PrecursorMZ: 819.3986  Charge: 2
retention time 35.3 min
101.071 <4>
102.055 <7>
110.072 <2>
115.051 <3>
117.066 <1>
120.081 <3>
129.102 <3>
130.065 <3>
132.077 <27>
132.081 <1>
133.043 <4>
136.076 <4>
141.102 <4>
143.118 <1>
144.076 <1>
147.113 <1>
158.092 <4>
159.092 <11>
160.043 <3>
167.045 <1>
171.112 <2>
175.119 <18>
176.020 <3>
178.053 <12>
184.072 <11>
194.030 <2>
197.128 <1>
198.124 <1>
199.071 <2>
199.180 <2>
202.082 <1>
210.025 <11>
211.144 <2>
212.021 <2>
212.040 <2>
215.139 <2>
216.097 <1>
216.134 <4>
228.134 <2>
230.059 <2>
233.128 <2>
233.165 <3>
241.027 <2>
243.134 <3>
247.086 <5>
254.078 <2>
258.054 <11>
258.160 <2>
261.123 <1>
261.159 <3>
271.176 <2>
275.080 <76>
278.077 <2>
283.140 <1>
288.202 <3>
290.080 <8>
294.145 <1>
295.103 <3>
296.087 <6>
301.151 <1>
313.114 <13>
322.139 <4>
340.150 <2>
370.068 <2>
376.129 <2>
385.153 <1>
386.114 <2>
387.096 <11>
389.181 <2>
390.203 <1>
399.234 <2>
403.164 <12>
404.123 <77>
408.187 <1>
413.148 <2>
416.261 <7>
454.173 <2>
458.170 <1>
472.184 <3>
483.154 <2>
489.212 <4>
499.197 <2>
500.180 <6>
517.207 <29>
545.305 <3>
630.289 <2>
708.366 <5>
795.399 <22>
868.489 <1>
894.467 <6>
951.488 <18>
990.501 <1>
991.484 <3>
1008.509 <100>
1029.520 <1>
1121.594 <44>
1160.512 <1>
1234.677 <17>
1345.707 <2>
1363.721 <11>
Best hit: NC[Carbamidomethyl]ELIGGVSYEQIR (99%)
Formula: C69H112N20O24S
Theoretical neutral mass: 1636.7879 Da
Matched intensity: 74%
Observed mass: 1636.783 Da
Ions assigned: 101.07 -> imm Q, 102.06 -> imm E, 115.05 -> internal GG, 133.04 -> imm C(cam), 136.08 -> imm Y, 143.12 -> internal IG-CO, 158.09 -> y1-NH3+, 171.11 -> internal IG, 175.12 -> y1+, 215.14 -> internal EL-CO, 228.13 -> internal IGG, 243.13 -> internal EL, 247.09 -> a2+, 258.05 -> b2-NH3+, 271.18 -> y2-NH3+, 275.08 -> b2+, 288.20 -> y2+, 290.08 -> internal C[Carbamidomethyl]E, 301.15 -> internal GGVS, 376.13 -> a3+, 385.15 -> internal C[Carbamidomethyl]EL-H2O, 386.11 -> b3-H2O+, 387.10 -> b3-NH3+, 399.23 -> y3-NH3+, 403.16 -> internal C[Carbamidomethyl]EL, 404.12 -> b3+, 416.26 -> y3+, 489.21 -> a4+, 499.20 -> b4-H2O+, 500.18 -> b4-NH3+, 517.21 -> b4+, 545.31 -> y4+, 630.29 -> b5+, 708.37 -> y5+, 795.40 -> y6+, 894.47 -> y7+, 951.49 -> y8+, 990.50 -> y9-H2O+, 991.48 -> y9-NH3+, 1008.51 -> y9+, 1121.59 -> y10+, 1234.68 -> y11+, 1345.71 -> y12-H2O+, 1363.72 -> y12+

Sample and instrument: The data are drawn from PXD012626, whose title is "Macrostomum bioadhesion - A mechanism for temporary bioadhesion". The sample analysed here came from Macrostomum lignano. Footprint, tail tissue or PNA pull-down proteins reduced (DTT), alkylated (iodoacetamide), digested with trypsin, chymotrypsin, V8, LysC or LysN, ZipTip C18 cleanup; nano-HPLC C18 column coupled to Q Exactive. Experimental condition: strain: DV1; material: adhesive footprints. Proteins were digested with trypsin. Note that the data were acquired on Q Exactive with HCD fragmentation.